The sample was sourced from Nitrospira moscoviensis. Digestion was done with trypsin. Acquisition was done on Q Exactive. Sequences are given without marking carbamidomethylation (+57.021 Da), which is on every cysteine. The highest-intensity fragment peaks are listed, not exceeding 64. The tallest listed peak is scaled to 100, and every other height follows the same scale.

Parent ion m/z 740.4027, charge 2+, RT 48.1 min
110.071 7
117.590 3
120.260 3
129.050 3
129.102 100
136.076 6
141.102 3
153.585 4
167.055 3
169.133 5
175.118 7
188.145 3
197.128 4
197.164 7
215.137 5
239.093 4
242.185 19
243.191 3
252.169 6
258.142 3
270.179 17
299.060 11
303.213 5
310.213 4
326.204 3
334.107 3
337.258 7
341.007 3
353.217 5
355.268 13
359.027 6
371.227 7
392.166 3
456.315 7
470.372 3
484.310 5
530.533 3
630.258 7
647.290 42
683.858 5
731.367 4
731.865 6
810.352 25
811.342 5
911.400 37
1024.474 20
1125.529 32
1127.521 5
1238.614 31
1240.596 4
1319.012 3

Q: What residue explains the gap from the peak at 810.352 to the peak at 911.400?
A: The separation is 101.048, consistent with threonine (T) at residue mass 101.048.

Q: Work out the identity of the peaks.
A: 175.118 = y1; 392.166 = y3; 647.290 = y6; 810.352 = y7; 911.400 = y8; 1024.474 = y9; 1125.529 = y10; 1238.614 = y11; 683.858 = y12++; 242.185 = b2; 355.268 = b3; 456.315 = b4; 630.258 = y6-NH3; 337.258 = b3-H2O; 197.128 = int(LT-H2O); 215.137 = int(LT); 136.076 = imm(Y)

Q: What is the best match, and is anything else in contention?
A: IKLTLTYPASCGR (99%)

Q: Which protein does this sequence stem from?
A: Peroxiredoxin (bcp3, A0A0K2GCR5), residues 133 to 145.

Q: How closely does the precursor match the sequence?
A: Compared with the calculated m/z (740.4030), the error amounts to -0.5 ppm.

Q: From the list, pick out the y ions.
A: y1, y3, y6, y7, y8, y9, y10, y11 and y12.